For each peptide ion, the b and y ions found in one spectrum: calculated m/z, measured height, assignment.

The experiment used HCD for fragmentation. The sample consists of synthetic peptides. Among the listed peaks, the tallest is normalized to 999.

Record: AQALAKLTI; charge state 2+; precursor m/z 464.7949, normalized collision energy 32
(132.10, 230) <y1>
(200.10, 999) <b2>
(233.15, 186) <y2>
(271.14, 346) <b3>
(474.33, 226) <y4>
(545.37, 297) <y5>
(658.45, 179) <y6>
(696.44, 65) <b7>
(729.49, 419) <y7>
(797.49, 34) <b8>

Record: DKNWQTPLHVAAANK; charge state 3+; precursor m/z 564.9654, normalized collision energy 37
(147.11, 541) <y1>
(202.12, 60) <y4^2+>
(244.13, 958) <b2>
(261.16, 645) <y2>
(332.19, 321) <y3>
(355.70, 549) <y7^2+>
(358.17, 438) <b3>
(387.18, 45) <b6^2+>
(403.23, 358) <y4>
(412.24, 56) <y8^2+>
(435.71, 27) <b7^2+>
(460.77, 306) <y9^2+>
(474.27, 999) <y5>
(511.29, 206) <y10^2+>
(544.25, 121) <b4>
(560.78, 307) <b9^2+>
(573.34, 846) <y6>
(575.32, 70) <y11^2+>
(610.31, 74) <b10^2+>
(645.83, 78) <b11^2+>
(668.36, 71) <y12^2+>
(672.31, 75) <b5>
(681.35, 59) <b12^2+>
(710.39, 523) <y7>
(716.87, 40) <b13^2+>
(725.38, 48) <y13^2+>
(773.36, 139) <b6>
(823.48, 105) <y8>
(870.41, 15) <b7>
(920.53, 694) <y9>
(983.49, 190) <b8>
(1021.58, 273) <y10>
(1120.55, 33) <b9>
(1149.64, 77) <y11>

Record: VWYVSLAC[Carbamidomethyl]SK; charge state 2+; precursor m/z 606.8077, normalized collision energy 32
(147.11, 62) <y1>
(234.14, 64) <y2>
(286.15, 895) <b2>
(394.18, 257) <y3>
(449.22, 178) <b3>
(465.21, 255) <y4>
(548.29, 11) <b4>
(557.27, 10) <y9^2+>
(578.30, 135) <y5>
(665.33, 630) <y6>
(764.40, 472) <y7>
(819.44, 10) <b7>
(927.46, 999) <y8>
(1066.50, 21) <b9>
(1113.54, 70) <y9>

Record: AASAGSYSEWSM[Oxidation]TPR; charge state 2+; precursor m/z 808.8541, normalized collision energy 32
(143.08, 324) <b2>
(175.12, 88) <y1>
(230.11, 412) <b3>
(272.17, 404) <y2>
(301.15, 51) <b4>
(358.17, 85) <b5>
(373.22, 213) <y3>
(445.20, 50) <b6>
(520.25, 149) <y4>
(586.76, 14) <y9^2+>
(607.29, 582) <y5>
(694.30, 10) <y12^2+>
(695.30, 14) <b8>
(793.37, 679) <y6>
(824.34, 14) <b9>
(922.41, 391) <y7>
(1009.44, 999) <y8>
(1010.42, 216) <b10>
(1172.50, 456) <y9>
(1259.54, 287) <y10>
(1316.56, 585) <y11>
(1387.59, 86) <y12>
(1474.63, 65) <y13>

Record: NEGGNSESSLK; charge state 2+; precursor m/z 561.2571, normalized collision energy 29
(147.11, 256) <y1>
(244.09, 274) <b2>
(347.23, 33) <y3>
(650.34, 97) <y6>
(764.38, 42) <y7>
(821.40, 127) <y8>
(878.42, 999) <y9>

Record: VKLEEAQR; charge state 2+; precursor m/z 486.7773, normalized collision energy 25
(175.12, 22) <y1>
(228.17, 232) <b2>
(303.18, 14) <y2>
(341.25, 67) <b3>
(373.20, 11) <y6^2+>
(374.21, 46) <y3>
(437.24, 375) <y7^2+>
(470.30, 19) <b4>
(503.26, 91) <y4>
(599.34, 17) <b5>
(632.30, 266) <y5>
(670.38, 4) <b6>
(745.38, 999) <y6>
(798.44, 5) <b7>
(873.48, 20) <y7>

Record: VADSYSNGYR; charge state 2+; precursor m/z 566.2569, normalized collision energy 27
(171.11, 525) <b2>
(175.12, 35) <y1>
(286.14, 192) <b3>
(338.18, 17) <y2>
(373.17, 83) <b4>
(380.17, 23) <y6^2+>
(395.20, 63) <y3>
(423.69, 16) <y7^2+>
(481.20, 31) <y8^2+>
(509.25, 105) <y4>
(516.72, 34) <y9^2+>
(536.24, 32) <b5>
(596.28, 515) <y5>
(623.27, 7) <b6>
(737.31, 3) <b7>
(759.34, 308) <y6>
(846.37, 346) <y7>
(961.40, 999) <y8>
(1032.44, 355) <y9>

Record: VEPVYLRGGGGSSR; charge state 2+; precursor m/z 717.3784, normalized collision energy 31
(175.12, 79) <y1>
(229.12, 56) <b2>
(262.15, 6) <y2>
(326.17, 17) <b3>
(505.26, 8) <y10^2+>
(577.27, 99) <y7>
(588.30, 5) <b5>
(603.32, 999) <y12^2+>
(667.84, 25) <y13^2+>
(733.37, 5) <y8>
(846.45, 8) <y9>
(857.49, 29) <b7>
(1205.64, 10) <y12>
(1259.64, 29) <b13>

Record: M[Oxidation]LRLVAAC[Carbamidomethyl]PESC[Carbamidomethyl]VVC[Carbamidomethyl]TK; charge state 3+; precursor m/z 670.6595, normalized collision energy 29
(147.11, 104) <y1>
(248.16, 72) <y2>
(261.13, 14) <b2>
(315.19, 36) <b5^2+>
(350.71, 166) <b6^2+>
(386.23, 128) <b7^2+>
(408.19, 261) <y3>
(417.23, 27) <b3>
(466.25, 59) <b8^2+>
(507.26, 223) <y4>
(530.31, 21) <b4>
(540.25, 719) <y9^2+>
(579.29, 32) <b10^2+>
(606.33, 151) <y5>
(620.26, 145) <y10^2+>
(629.38, 180) <b5>
(700.42, 383) <b6>
(766.36, 178) <y6>
(771.45, 938) <b7>
(853.39, 538) <y7>
(875.43, 28) <y15^2+>
(931.49, 707) <b8>
(982.43, 174) <y8>
(1079.49, 999) <y9>
(1239.52, 22) <y10>